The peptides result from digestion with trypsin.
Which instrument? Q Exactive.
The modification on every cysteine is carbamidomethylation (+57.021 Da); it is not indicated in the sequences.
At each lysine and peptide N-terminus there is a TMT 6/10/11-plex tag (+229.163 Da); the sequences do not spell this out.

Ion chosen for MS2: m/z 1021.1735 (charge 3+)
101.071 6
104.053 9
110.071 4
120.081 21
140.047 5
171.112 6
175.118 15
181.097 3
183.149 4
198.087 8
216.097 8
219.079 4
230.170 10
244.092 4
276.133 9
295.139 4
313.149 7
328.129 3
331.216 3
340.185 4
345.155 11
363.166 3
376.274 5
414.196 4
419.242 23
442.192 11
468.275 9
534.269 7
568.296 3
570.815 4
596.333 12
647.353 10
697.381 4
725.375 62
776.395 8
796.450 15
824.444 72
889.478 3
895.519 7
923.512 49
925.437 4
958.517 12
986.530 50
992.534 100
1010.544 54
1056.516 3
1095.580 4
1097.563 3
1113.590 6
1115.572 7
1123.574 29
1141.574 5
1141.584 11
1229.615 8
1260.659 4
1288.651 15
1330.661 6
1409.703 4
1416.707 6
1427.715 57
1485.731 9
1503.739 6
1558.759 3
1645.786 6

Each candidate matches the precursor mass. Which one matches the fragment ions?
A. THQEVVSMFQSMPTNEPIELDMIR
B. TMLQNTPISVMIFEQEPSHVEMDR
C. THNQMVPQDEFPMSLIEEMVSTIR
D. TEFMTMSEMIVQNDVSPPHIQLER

Candidate A, THQEVVSMFQSMPTNEPIELDMIR.

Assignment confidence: high
Annotated peaks: 175.118 -> y1, 419.242 -> y3, 534.269 -> y4, 647.353 -> y5, 776.395 -> y6, 889.478 -> y7, 986.530 -> y8, 1115.572 -> y9, 1229.615 -> y10, 1330.661 -> y11, 1427.715 -> y12, 1558.759 -> y13, 1645.786 -> y14, 331.216 -> b1, 468.275 -> b2, 596.333 -> b3, 725.375 -> b4, 824.444 -> b5, 923.512 -> b6, 1010.544 -> b7, 1141.584 -> b8, 1288.651 -> b9, 1416.707 -> b10, 1503.739 -> b11, 1097.563 -> y9-H2O, 1409.703 -> y12-H2O, 992.534 -> b7-H2O, 1123.574 -> b8-H2O, 1485.731 -> b11-H2O, 697.381 -> a4, 796.450 -> a5, 895.519 -> a6, 1113.590 -> a8, 1260.659 -> a9, 198.087 -> internal-QS-H2O, 216.097 -> internal-QS, 219.079 -> internal-SM, 244.092 -> internal-NE, 276.133 -> internal-FQ, 295.139 -> internal-PTN-H2O, 313.149 -> internal-PTN, 340.185 -> internal-EPI, 345.155 -> internal-FQS-H2O, 363.166 -> internal-FQS, 442.192 -> internal-PTNE, 568.296 -> internal-PIELD, 101.071 -> imm(Q), 104.053 -> imm(M), 110.071 -> imm(H), 120.081 -> imm(F), 230.170 -> tag ion